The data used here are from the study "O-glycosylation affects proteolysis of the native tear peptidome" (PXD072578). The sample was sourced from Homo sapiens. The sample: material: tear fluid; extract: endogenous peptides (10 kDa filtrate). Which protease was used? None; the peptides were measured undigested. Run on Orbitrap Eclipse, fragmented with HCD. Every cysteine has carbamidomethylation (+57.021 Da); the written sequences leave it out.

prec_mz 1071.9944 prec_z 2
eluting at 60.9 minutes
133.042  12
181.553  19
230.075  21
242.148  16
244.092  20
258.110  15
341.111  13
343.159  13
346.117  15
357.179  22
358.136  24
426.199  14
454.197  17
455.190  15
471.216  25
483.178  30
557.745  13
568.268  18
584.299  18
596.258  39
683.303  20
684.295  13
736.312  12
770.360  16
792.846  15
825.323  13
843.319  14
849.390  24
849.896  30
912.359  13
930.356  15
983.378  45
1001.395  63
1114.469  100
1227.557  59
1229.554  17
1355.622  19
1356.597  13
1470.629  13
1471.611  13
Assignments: 346.117 b3, 483.178 b4, 596.258 b5, 683.303 b6, 843.319 b7, 930.356 b8, 1001.395 b9, 1114.469 b10, 557.745 b10^2+, 1227.557 b11, 1355.622 b12, 1470.629 b13, 792.846 b14^2+, 849.390 b15^2+, 242.148 y3-18, 357.179 y4-18, 770.360 y8-18, 825.323 b7-18, 912.359 b8-18, 983.378 b9-18, 568.268 a5, 230.075 internal DN, 244.092 internal QD, 258.110 internal ADA, 343.159 internal DNI, 358.136 internal QDN, 471.216 internal LQDN, 133.042 C(cam) immonium, 849.896 b15^2+ iso1
Rank 1: NACHLSCSALLQDNIADAVA
Assignment confidence: 0.99
Modified residues: only the fixed ones | Monoisotopic mass: 2141.9834 Da | Explained intensity: 82% | Bond coverage: 13 of 19 | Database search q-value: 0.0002 | Order not fixed by the main ion series: N1-C3, A16-A20